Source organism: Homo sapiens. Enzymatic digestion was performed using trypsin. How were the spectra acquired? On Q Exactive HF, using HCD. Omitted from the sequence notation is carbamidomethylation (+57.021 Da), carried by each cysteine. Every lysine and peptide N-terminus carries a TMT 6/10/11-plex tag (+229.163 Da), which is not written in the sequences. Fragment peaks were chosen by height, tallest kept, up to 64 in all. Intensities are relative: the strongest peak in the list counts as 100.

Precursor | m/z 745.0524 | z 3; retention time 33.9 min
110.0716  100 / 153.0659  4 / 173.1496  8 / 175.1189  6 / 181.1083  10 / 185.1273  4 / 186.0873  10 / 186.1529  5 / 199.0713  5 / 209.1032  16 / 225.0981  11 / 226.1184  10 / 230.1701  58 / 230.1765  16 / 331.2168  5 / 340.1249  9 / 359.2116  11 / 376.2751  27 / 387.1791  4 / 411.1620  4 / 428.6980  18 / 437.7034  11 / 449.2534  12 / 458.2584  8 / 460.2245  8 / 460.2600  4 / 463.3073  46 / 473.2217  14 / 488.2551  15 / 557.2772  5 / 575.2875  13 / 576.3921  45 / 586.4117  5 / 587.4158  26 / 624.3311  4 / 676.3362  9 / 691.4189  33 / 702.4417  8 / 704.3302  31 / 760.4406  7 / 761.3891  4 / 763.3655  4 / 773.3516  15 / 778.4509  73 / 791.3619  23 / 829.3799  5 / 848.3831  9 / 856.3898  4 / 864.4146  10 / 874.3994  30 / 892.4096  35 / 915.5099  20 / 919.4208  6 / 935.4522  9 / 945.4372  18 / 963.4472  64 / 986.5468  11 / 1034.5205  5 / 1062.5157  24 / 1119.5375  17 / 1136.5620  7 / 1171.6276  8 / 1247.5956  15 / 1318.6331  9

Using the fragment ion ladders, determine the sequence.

In neutral form, the 3+ precursor at m/z 745.0524 has a mass of 2232.135 Da.

y series, reading in from the C-terminus, initial value water plus a proton (19.018):
y1 376.2751: +357.2573 = K(+229.16)
y2 463.3073: +87.0322 = S
y3 576.3921: +113.0848 = L/I
y4 691.4189: +115.0268 = D
y5 778.4509: +87.0320 = S
y6 915.5099: +137.0590 = H
y7 986.5468: +71.0369 = A
y9 1171.6276: +185.0808 = maybe A + N, or G + Q; order not shown
Subtracting the last y ion from MH+: 1061.52 = a gap, left open

b series | from N-terminus | start H+ (1.007):
b1 359.2116: +358.2043 = E with the terminal +229.16
b2 488.2551: +129.0435 = E
b3 575.2875: +87.0324 = S
b4 704.3302: +129.0427 = E
b5 791.3619: +87.0317 = S
b6 892.4096: +101.0477 = T
b7 963.4472: +71.0376 = A
b8 1062.5157: +99.0685 = V
b9 1119.5375: +57.0218 = G
b10 1247.5956: +128.0581 = Q
b11 1318.6331: +71.0375 = A

Match = EESESTAVGQAHSDISK, mass (calc.) = 2232.128 Da. Caveat: nothing in these steps tells L from I.

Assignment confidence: 0.99
Marked peaks:
| m/z | ion |
|---|---|
| 110.0716 | H immonium |
| 181.1083 | internal AH-CO |
| 186.0873 | internal GQ |
| 209.1032 | internal AH |
| 225.0981 | internal HS |
| 230.1701 | intact tag |
| 331.2168 | a(1) |
| 340.1249 | internal HSD |
| 359.2116 | b(1) |
| 376.2751 | y(1) |
| 411.1620 | internal AHSD |
| 449.2534 | y(6)-H2O^2 |
| 458.2584 | y(6)^2 |
| 460.2600 | a(2) |
| 463.3073 | y(2) |
| 488.2551 | b(2) |
| 557.2772 | b(3)-H2O |
| 575.2875 | b(3) |
| 576.3921 | y(3) |
| 676.3362 | a(4) |
| 691.4189 | y(4) |
| 704.3302 | b(4) |
| 760.4406 | y(5)-H2O |
| 763.3655 | a(5) |
| 773.3516 | b(5)-H2O |
| 778.4509 | y(5) |
| 791.3619 | b(5) |
| 829.3799 | b(14)^2 |
| 864.4146 | a(6) |
| 874.3994 | b(6)-H2O |
| 892.4096 | b(6) |
| 915.5099 | y(6) |
| 935.4522 | a(7) |
| 945.4372 | b(7)-H2O |
| 963.4472 | b(7) |
| 986.5468 | y(7) |
| 1034.5205 | a(8) |
| 1062.5157 | b(8) |
| 1119.5375 | b(9) |
| 1171.6276 | y(9) |
| 1247.5956 | b(10) |
| 1318.6331 | b(11) |